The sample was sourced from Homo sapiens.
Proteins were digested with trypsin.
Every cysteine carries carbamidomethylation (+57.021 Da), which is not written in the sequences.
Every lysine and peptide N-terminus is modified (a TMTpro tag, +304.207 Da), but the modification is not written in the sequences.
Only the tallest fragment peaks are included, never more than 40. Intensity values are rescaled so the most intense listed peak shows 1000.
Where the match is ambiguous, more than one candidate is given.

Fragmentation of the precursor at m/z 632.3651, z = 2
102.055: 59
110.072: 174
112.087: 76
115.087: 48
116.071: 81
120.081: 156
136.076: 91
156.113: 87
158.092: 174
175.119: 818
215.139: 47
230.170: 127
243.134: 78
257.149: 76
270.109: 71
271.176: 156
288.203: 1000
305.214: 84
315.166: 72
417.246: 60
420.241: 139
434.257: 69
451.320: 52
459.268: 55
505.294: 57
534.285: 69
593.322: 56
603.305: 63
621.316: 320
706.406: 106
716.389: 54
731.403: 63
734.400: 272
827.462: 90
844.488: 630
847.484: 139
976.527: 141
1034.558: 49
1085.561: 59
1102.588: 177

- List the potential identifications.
  DNSILEIR 0.99

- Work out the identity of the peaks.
  E immonium = 102.055, R-NH3 immonium = 112.087, y1-NH3+ = 158.092, y1+ = 175.119, internal LE-CO = 215.139, internal LE = 243.134, y2-NH3+ = 271.176, y2+ = 288.203, cleaved tag = 305.214, internal NSI = 315.166, y3+ = 417.246, b1+ = 420.241, b2+ = 534.285, a3+ = 593.322, b3-H2O+ = 603.305, b3+ = 621.316, a4+ = 706.406, b4-H2O+ = 716.389, b4+ = 734.400, y7-NH3+ = 827.462, y7+ = 844.488, b5+ = 847.484, b6+ = 976.527

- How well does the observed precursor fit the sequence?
  m/z calculated: 632.3650. Resulting error: +0.1 ppm.

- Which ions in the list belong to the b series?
  b1, b2, b3, b4, b5 and b6.